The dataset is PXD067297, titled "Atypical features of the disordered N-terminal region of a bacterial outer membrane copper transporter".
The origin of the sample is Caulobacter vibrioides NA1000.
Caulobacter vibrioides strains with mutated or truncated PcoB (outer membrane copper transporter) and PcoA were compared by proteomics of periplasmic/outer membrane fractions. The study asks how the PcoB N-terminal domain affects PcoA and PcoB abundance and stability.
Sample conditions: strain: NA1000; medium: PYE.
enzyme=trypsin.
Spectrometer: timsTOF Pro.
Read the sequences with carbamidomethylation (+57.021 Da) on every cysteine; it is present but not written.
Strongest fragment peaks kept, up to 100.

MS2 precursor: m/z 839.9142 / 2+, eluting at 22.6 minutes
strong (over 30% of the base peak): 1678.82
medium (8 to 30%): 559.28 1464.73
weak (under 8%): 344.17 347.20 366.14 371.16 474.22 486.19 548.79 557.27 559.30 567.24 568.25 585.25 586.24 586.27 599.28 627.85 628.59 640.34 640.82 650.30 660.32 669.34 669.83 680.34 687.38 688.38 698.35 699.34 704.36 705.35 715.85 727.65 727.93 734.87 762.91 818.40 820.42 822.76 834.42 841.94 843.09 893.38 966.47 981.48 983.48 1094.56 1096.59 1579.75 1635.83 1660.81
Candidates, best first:
1. VDGAGGQLYMKPDTAR (confident, 99%)
Mods: none
Monoisotopic mass: 1677.8145 Da
Error: -0.4 ppm
Matched intensity: 69%
Cleavages seen: 9 of 15
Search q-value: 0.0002
Organism: Caulobacter vibrioides
Neutral mass: 1677.814 Da
Annotation: 1678.82: prec, 559.28: y5, 1464.73: y14, 981.48: y8, 1579.75: y15, 557.27: a7, 640.34: y11 2+, 1094.56: y9, 347.20: y3, 698.35: b8, 585.25: b7, 687.38: y6, 680.34: b8-H2O, 660.32: y12-NH3 2+, 704.36: y13 2+, 567.24: b7-H2O